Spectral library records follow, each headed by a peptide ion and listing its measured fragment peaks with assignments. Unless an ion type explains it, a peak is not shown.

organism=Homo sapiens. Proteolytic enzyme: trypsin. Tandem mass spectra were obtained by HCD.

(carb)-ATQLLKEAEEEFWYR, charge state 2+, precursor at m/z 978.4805
175.119 | 17 y_1
198.087 | 15 b_2-H2O
216.098 | 13 b_2
230.113 | 30 internal TQ
326.145 | 50 b_3-H2O
327.130 | 10 b_3-NH3
338.182 | 8 y_2
343.197 | 12 internal TQL
344.156 | 58 b_3
414.234 | 11 b_7++
440.214 | 9 b_4-NH3
457.239 | 36 b_4
524.259 | 8 y_3
671.328 | 16 y_4
693.818 | 13 y_10++
800.372 | 19 y_5
929.413 | 18 y_6
1058.454 | 16 y_7
1129.493 | 57 y_8
1240.523 | 13 y_9-H2O
1258.536 | 96 y_9
1386.630 | 100 y_10
1499.713 | 69 y_11
1612.797 | 30 y_12
Probability correct: 0.99

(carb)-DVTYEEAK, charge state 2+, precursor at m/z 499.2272
102.055 | 7 immonium E
129.102 | 34 y_1-H2O
130.086 | 16 y_1-NH3
131.045 | 34 a_1
136.076 | 26 immonium Y
147.113 | 37 y_1
159.040 | 34 b_1
200.139 | 7 y_2-H2O
201.124 | 7 y_2-NH3
218.150 | 63 y_2
230.114 | 5 a_2
231.098 | 4 internal EE-CO
237.123 | 50 internal TY-CO
241.082 | 15 internal EE-H2O
247.108 | 5 internal TY-H2O
258.109 | 24 b_2
259.093 | 21 internal EE
265.118 | 43 internal TY
293.113 | 27 internal YE
312.119 | 6 internal EEA-H2O
329.182 | 36 y_3-H2O
330.130 | 9 internal EEA
341.146 | 10 b_3-H2O
347.193 | 30 y_3
376.150 | 3 internal TYE-H2O
394.161 | 24 internal TYE
422.156 | 23 internal YEE
458.225 | 23 y_4-H2O
476.235 | 50 y_4
493.192 | 5 internal YEEA
504.209 | 3 b_4-H2O
523.203 | 15 internal TYEE
639.299 | 69 y_5
722.336 | 6 y_6-H2O
740.347 | 100 y_6
839.417 | 13 y_7
Probability correct: 0.99

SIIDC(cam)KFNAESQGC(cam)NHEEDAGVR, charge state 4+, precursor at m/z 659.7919
186.088 | 8 internal NA
201.088 | 7 internal AE
201.123 | 94 b_2
216.097 | 7 internal SQ
229.118 | 13 internal ID
248.071 | 7 internal DC(cam)-CO
262.118 | 10 internal FN
276.065 | 26 internal DC(cam)
289.133 | 39 internal C(cam)K
331.209 | 13 y_3
333.155 | 9 internal FNA
389.149 | 19 internal IDC(cam)
402.246 | 100 y_4
404.159 | 10 internal DC(cam)K
436.202 | 9 internal C(cam)KF
456.712 | 16 y_8++
513.731 | 7 y_9++
517.274 | 18 y_5
551.227 | 10 internal DC(cam)KF
593.748 | 7 y_10++
613.745 | 9 y_11-NH3++
622.261 | 38 y_11++
646.313 | 41 y_6
677.284 | 9 y_12-H2O++
677.778 | 27 y_12-NH3++
683.299 | 14 y_18+++
686.286 | 9 y_12++
721.291 | 13 y_13-NH3++
729.805 | 58 y_13++
736.645 | 26 y_19+++
769.312 | 14 b_20+++
774.987 | 17 y_20+++
775.351 | 63 y_7
785.323 | 19 y_14-H2O++
794.323 | 28 y_14++
812.683 | 24 y_21+++
821.328 | 8 y_15-NH3++
829.843 | 38 y_15++
878.353 | 17 y_16-NH3++
886.866 | 46 y_16++
912.416 | 32 y_8
951.396 | 7 y_17-H2O++
951.889 | 20 y_17-NH3++
960.399 | 59 y_17++
1015.937 | 7 y_18-NH3++
1024.451 | 16 y_18++
1026.460 | 20 y_9
1186.481 | 11 y_10
1243.513 | 33 y_11
1371.557 | 7 y_12
1458.601 | 15 y_13
Probability correct: 0.99